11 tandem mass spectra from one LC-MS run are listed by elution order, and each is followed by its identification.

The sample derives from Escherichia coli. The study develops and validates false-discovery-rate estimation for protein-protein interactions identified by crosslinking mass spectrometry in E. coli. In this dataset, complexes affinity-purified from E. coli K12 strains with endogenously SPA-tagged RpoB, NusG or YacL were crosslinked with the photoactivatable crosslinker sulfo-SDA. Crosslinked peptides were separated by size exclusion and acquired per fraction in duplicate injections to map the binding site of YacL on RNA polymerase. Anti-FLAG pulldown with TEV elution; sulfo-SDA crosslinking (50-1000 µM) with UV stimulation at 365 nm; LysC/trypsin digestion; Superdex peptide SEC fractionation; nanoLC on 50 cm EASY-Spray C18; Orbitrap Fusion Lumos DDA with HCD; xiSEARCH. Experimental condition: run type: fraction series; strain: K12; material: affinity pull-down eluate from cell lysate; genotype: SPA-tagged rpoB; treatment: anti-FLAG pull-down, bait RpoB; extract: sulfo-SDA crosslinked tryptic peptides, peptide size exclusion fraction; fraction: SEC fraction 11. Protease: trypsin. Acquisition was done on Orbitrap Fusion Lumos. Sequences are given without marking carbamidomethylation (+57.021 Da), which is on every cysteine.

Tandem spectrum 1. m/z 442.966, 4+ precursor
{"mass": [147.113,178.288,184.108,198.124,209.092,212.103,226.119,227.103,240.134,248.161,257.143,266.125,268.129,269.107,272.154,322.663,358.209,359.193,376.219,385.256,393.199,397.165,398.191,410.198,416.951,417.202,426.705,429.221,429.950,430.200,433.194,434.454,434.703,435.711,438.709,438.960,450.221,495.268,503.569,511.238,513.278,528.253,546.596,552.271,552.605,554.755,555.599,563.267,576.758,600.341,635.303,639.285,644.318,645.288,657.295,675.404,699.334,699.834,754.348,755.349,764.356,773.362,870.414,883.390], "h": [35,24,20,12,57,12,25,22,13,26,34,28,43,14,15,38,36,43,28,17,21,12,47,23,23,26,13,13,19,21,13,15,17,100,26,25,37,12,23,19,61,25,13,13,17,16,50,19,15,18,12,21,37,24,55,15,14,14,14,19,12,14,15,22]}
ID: NKEQQRDPEMHQTK (prob. 99%)
Annotated peaks: y1 at 147.11 | y2 at 248.16 | y3 at 376.22 | y4 at 513.28 | y4²⁺ at 257.14 | y5 at 644.32 | y5²⁺ at 322.66 | y6 at 773.36 | y7 at 870.41 | y7²⁺ at 435.71 | y10²⁺ at 635.30 | y11²⁺ at 699.33 | y13³⁺ at 552.27 | b7²⁺ at 450.22 | b9²⁺ at 563.27 | y3-H2O at 358.21 | y3-NH3 at 359.19 | y4-H2O at 495.27 | y6-H2O at 755.35 | y7-H2O²⁺ at 426.71 | b2-NH3 at 226.12 | b9-NH3²⁺ at 554.76 | precursor-NH3⁴⁺ at 438.71 | int PE-H2O at 209.09 | int PE at 227.10 | int HQ at 266.13 | int MH at 269.11 | int MHQ at 397.17 | int QQRD at 528.25 | precursor-NH3⁴⁺ isotope at 438.96 | y13³⁺ isotope at 552.61 | y11²⁺ isotope at 699.83

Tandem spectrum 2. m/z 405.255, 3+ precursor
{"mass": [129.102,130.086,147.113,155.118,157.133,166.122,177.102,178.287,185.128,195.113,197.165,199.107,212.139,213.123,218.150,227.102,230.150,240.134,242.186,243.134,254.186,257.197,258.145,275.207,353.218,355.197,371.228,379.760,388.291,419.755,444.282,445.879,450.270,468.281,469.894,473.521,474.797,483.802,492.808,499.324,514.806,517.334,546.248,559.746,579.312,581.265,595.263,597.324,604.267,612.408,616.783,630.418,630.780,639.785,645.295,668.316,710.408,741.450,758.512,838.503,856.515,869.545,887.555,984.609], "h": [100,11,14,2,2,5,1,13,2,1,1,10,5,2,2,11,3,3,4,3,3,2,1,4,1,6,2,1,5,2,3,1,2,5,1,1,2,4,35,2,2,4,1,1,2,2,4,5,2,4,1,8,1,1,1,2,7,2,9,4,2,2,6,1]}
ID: TKPEKLELKK (prob. 99%)
Annotated peaks: y1 at 147.11 | y2 at 275.21 | y3 at 388.29 | y4 at 517.33 | y5 at 630.42 | y6 at 758.51 | y6²⁺ at 379.76 | y7 at 887.56 | y7²⁺ at 444.28 | y8 at 984.61 | y8²⁺ at 492.81 | b2 at 230.15 | y1-H2O at 129.10 | y1-NH3 at 130.09 | y2-H2O at 257.20 | y4-H2O at 499.32 | y5-H2O at 612.41 | y7-H2O at 869.55 | y8-H2O²⁺ at 483.80 | b2-H2O at 212.14 | b2-NH3 at 213.12 | int EKL-H2O at 353.22 | int KPE at 355.20 | int EKL at 371.23 | int PEKL at 468.28 | int PEKLE at 597.32 | int PEKLEL at 710.41

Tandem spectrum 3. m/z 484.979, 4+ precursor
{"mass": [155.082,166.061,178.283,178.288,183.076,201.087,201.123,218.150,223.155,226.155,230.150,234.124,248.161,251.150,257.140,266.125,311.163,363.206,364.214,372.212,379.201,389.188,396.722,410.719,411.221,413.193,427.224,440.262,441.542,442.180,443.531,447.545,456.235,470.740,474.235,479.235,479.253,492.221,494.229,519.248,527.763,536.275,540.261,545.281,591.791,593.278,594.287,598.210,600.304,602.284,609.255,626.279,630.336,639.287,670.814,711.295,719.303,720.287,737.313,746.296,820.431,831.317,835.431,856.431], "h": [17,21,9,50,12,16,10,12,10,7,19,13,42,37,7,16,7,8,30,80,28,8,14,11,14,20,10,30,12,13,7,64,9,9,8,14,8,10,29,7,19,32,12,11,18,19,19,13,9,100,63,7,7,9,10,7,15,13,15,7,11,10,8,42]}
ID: EAAEKDKVSNQQDDMTK (prob. 90%)
Annotated peaks: y2 at 248.16 | y3 at 379.20 | y4 at 494.23 | y5 at 609.26 | y6 at 737.31 | b2 at 201.09 | y2-H2O at 230.15 | y6-H2O at 719.30 | y6-NH3 at 720.29 | b2-H2O at 183.08 | b6-H2O at 626.28 | b8-H2O²⁺ at 427.22 | b9-H2O²⁺ at 470.74 | b10-H2O²⁺ at 527.76 | b11-H2O²⁺ at 591.79

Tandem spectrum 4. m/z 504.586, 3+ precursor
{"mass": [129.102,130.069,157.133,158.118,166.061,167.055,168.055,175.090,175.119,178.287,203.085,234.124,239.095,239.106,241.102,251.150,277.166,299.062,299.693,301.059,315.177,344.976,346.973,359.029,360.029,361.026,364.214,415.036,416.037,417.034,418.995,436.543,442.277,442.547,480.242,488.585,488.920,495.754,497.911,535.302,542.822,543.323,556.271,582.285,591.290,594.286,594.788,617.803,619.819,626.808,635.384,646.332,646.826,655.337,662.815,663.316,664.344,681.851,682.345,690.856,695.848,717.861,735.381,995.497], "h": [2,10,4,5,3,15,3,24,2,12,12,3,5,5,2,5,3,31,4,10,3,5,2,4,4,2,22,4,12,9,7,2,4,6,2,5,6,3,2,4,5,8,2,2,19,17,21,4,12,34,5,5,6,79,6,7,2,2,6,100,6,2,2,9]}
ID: MAASRPYAETMRK (prob. 99%)
Annotated peaks: y4 at 535.30 | y5 at 664.34 | y6 at 735.38 | y8 at 995.50 | y10²⁺ at 619.82 | y11²⁺ at 655.34 | y12²⁺ at 690.86 | b2 at 203.09 | y1-H2O at 129.10 | y5-H2O at 646.33 | y11-NH3²⁺ at 646.83 | y12-H2O²⁺ at 681.85 | y12-NH3²⁺ at 682.35 | a2 at 175.09 | int ASR at 315.18

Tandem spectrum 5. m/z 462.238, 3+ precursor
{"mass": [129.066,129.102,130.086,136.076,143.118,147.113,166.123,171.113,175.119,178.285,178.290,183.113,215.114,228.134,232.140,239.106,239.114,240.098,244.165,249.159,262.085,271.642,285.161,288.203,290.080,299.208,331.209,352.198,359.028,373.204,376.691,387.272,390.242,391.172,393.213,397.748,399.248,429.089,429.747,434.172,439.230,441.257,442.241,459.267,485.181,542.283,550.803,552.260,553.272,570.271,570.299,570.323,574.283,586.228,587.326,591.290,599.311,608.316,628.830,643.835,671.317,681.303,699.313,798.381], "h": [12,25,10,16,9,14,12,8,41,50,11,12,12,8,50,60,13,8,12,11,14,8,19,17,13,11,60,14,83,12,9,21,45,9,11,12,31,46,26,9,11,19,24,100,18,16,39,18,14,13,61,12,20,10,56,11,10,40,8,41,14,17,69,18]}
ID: LTHSMEVQQVGR (prob. 99%)
Annotated peaks: y1 at 175.12 | y2 at 232.14 | y3 at 331.21 | y4 at 459.27 | y5 at 587.33 | b3 at 352.20 | b4 at 439.23 | b5 at 570.27 | b6 at 699.31 | b7 at 798.38 | y2-NH3 at 215.11 | y4-H2O at 441.26 | y4-NH3 at 442.24 | y5-NH3 at 570.30 | b5-H2O at 552.26 | b6-H2O at 681.30 | a6 at 671.32 | int HSME at 485.18

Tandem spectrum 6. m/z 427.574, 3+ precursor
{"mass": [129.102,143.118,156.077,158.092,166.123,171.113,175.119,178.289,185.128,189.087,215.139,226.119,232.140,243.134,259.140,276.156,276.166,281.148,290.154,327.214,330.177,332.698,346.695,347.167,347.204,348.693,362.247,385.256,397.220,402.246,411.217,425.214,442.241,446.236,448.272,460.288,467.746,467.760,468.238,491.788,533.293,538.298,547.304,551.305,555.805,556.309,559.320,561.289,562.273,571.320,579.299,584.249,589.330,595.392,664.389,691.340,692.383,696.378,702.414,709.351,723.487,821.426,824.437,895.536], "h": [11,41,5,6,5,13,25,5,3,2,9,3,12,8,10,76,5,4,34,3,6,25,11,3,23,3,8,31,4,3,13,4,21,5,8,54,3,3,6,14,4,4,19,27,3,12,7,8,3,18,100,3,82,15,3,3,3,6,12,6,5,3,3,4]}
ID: GLRDHIELATR (prob. 99%)
Annotated peaks: y1 at 175.12 | y2 at 276.17 | y3 at 347.20 | y4 at 460.29 | y5 at 589.33 | y6 at 702.41 | y9²⁺ at 555.81 | b2 at 171.11 | b3 at 327.21 | b4 at 442.24 | b5 at 579.30 | b5²⁺ at 290.15 | b6 at 692.38 | b6²⁺ at 346.70 | b7 at 821.43 | b7²⁺ at 411.22 | b8²⁺ at 467.76 | y1-NH3 at 158.09 | y2-NH3 at 259.14 | y3-NH3 at 330.18 | y5-H2O at 571.32 | b4-NH3 at 425.21 | b5-H2O at 561.29 | b5-NH3 at 562.27 | b5-H2O²⁺ at 281.15 | a2 at 143.12 | a5 at 551.31 | a6 at 664.39 | int LA at 185.13 | int IE-CO at 215.14 | int IE at 243.13

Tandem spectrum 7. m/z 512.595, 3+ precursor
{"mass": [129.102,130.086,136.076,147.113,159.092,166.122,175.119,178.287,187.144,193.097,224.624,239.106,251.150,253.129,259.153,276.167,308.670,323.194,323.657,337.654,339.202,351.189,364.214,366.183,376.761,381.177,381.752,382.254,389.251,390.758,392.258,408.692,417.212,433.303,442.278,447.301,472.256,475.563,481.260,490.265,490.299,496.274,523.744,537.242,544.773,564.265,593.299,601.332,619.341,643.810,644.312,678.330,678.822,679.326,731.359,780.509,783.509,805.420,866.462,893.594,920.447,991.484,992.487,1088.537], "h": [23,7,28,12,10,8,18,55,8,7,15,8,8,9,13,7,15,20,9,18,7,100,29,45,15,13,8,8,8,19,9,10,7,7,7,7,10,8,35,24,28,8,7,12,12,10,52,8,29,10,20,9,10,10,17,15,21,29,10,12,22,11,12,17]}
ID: RGHPPADWETLTR (prob. 99%)
Annotated peaks: y1 at 175.12 | y2 at 276.17 | y3 at 389.25 | y4 at 490.30 | y5 at 619.34 | y6 at 805.42 | y7 at 920.45 | y8 at 991.48 | y9 at 1088.54 | y9²⁺ at 544.77 | y10²⁺ at 593.30 | b3 at 351.19 | b4²⁺ at 224.62 | b6²⁺ at 308.67 | b7 at 731.36 | b7²⁺ at 366.18 | b9²⁺ at 523.74 | y5-H2O at 601.33 | a3 at 323.19 | int PPAD at 381.18 | immonium W at 159.09 | y8 isotope at 992.49

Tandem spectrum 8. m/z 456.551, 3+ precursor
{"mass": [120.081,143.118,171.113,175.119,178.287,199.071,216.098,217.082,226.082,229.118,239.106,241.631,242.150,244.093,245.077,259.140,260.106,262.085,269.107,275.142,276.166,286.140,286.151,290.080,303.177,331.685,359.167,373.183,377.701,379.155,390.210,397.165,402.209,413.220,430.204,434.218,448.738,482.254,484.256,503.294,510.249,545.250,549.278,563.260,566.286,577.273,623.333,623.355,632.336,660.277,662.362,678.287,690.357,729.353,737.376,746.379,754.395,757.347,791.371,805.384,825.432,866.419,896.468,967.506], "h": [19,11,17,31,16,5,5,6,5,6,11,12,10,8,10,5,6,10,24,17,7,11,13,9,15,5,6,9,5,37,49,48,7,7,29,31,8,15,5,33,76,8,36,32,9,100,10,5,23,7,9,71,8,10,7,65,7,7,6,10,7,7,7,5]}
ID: SRDAFIDEMQR (prob. 99%)
Annotated peaks: y1 at 175.12 | y2 at 303.18 | y3 at 434.22 | y4 at 563.26 | y5 at 678.29 | y6 at 791.37 | b3 at 359.17 | b4 at 430.20 | b5 at 577.27 | b6 at 690.36 | b7 at 805.38 | y2-NH3 at 286.15 | y4-H2O at 545.25 | y5-H2O at 660.28 | a4 at 402.21 | a5 at 549.28 | a6 at 662.36 | immonium F at 120.08

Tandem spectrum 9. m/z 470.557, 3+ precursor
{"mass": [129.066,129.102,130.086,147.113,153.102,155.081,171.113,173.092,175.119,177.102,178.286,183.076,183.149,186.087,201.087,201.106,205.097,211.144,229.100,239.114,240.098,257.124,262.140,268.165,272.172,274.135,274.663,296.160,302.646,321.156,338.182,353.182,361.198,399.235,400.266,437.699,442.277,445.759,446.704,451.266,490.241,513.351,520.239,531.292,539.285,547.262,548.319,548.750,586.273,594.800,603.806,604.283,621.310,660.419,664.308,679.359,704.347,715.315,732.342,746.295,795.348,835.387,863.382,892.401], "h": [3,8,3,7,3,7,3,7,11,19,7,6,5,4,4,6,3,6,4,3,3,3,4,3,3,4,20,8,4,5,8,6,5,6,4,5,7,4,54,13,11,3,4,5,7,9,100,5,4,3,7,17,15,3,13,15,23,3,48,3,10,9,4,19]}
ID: EALGFPMCNKDK (prob. 99%)
Annotated peaks: y1 at 147.11 | y2 at 262.14 | y5 at 664.31 | y6 at 795.35 | y7 at 892.40 | y7²⁺ at 446.70 | y8²⁺ at 520.24 | y9²⁺ at 548.75 | b2 at 201.09 | y1-H2O at 129.10 | y1-NH3 at 130.09 | y7-H2O²⁺ at 437.70 | b2-H2O at 183.08 | b3-H2O at 296.16 | b4-H2O at 353.18 | a2 at 173.09 | int PMCNKD at 746.30

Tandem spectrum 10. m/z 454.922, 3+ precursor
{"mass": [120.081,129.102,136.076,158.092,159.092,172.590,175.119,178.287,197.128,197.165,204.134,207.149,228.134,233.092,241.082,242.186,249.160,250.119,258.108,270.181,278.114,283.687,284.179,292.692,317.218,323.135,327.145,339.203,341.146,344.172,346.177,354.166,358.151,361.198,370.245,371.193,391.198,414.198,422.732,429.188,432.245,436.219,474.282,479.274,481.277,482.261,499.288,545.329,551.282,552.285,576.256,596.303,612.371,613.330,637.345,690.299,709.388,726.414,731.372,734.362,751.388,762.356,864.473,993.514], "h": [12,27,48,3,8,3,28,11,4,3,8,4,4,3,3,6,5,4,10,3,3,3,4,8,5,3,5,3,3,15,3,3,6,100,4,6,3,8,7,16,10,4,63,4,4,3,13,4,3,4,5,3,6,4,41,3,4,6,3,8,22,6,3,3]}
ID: LKQELNYLWR (prob. 99%)
Annotated peaks: y1 at 175.12 | y2 at 361.20 | y3 at 474.28 | y4 at 637.35 | y5 at 751.39 | y6 at 864.47 | y7 at 993.51 | b2 at 242.19 | b3 at 370.25 | b4 at 499.29 | b5 at 612.37 | b6 at 726.41 | y1-NH3 at 158.09 | y2-NH3 at 344.17 | y2-NH3²⁺ at 172.59 | y5-NH3 at 734.36 | y8-H2O²⁺ at 552.29 | b4-H2O at 481.28 | b4-NH3 at 482.26 | b6-NH3 at 709.39 | int LN at 228.13 | int NY-CO at 250.12 | int QE at 258.11 | int NY at 278.11 | int QEL at 371.19 | int LNY at 391.20 | immonium Y at 136.08 | immonium W at 159.09

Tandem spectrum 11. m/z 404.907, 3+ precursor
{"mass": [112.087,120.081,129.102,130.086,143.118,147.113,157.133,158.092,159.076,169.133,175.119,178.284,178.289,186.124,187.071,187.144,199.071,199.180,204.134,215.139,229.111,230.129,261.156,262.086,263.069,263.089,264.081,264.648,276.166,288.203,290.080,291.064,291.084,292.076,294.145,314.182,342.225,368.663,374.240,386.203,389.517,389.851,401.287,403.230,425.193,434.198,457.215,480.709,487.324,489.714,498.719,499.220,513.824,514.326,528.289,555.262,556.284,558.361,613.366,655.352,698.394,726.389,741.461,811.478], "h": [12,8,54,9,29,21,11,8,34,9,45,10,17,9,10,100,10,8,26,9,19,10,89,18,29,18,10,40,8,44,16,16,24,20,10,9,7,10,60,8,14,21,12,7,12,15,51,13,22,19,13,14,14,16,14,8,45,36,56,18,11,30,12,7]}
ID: DANRVVALLGGK (prob. 99%)
Annotated peaks: y1 at 147.11 | y2 at 204.13 | y3 at 261.16 | y4 at 374.24 | y5 at 487.32 | y6 at 558.36 | y10²⁺ at 513.82 | b2 at 187.07 | b4 at 457.22 | b4²⁺ at 229.11 | b5 at 556.28 | b6 at 655.35 | b7 at 726.39 | y1-H2O at 129.10 | y1-NH3 at 130.09 | y2-H2O at 186.12 | a2 at 159.08 | a5 at 528.29 | a7 at 698.39 | immonium R-NH3 at 112.09 | y10²⁺ isotope at 514.33